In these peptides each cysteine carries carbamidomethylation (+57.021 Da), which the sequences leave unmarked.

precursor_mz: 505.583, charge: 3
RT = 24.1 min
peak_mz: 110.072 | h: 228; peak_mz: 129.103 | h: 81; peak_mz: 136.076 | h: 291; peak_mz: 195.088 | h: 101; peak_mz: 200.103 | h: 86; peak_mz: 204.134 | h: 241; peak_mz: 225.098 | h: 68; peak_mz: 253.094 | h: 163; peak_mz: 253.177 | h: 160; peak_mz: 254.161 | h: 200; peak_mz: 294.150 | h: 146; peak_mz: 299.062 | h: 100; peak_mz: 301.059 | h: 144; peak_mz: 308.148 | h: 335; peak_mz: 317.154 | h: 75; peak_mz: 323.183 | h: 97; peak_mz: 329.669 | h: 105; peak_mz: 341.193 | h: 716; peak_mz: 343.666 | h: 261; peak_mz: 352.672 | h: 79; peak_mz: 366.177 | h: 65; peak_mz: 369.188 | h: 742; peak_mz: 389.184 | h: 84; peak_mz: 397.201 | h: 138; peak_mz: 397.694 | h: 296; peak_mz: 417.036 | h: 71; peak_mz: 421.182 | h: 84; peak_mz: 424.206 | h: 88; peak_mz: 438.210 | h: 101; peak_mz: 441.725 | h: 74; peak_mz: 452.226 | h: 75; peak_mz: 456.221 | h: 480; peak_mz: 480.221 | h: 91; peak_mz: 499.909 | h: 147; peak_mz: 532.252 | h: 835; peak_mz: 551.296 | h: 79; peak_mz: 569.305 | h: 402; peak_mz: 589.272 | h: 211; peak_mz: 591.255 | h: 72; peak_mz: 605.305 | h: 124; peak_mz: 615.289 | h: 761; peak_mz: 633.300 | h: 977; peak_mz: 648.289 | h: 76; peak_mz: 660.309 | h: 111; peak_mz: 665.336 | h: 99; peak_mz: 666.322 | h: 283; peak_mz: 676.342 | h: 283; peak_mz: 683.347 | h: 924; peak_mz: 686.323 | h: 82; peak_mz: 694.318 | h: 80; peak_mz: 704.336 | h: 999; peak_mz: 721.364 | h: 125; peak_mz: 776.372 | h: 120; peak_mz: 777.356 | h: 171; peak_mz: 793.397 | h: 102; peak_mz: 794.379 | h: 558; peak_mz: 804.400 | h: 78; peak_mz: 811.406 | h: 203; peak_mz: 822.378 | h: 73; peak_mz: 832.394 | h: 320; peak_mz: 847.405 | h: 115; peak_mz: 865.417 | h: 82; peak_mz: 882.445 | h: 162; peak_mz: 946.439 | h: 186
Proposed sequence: RPDYTAQNLDHGK (99%)
Calculated mass: 1513.7274 Da
Intensity explained: 85%
Bonds covered: 10 of 12
Species: Homo sapiens
Neutral mass: 1513.727 Da
Residues whose order the peaks leave open: R1-P2, G12-K13
Labelled peaks: 110.072: imm. H; 129.103: y1-H2O; 136.076: imm. Y; 195.088: internal HG; 200.103: internal AQ; 204.134: y2; 225.098: internal DH-CO; 253.094: internal DH; 254.161: b2; 308.148: b5-H2O++; 317.154: b5++; 323.183: y3-H2O; 341.193: y3; 343.666: b6-H2O++; 352.672: b6++; 366.177: internal LDH; 369.188: b3; 397.201: y7-H2O++; 397.694: y7-NH3++; 438.210: y4-H2O; 441.725: y8++; 456.221: y4; 480.221: internal NLDH; 499.909: precursor-NH3+++; 532.252: b4; 551.296: y5-H2O; 569.305: y5; 605.305: a5; 615.289: b5-H2O; 633.300: b5; 665.336: y6-H2O; 666.322: y6-NH3; 676.342: a6; 683.347: y6; 686.323: b6-H2O; 704.336: b6; 793.397: y7-H2O; 794.379: y7-NH3; 804.400: a7; 811.406: y7; 832.394: b7; 865.417: y8-NH3; 882.445: y8; 946.439: b8

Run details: Species sampled: Homo sapiens. MS2 fragmentation method: HCD.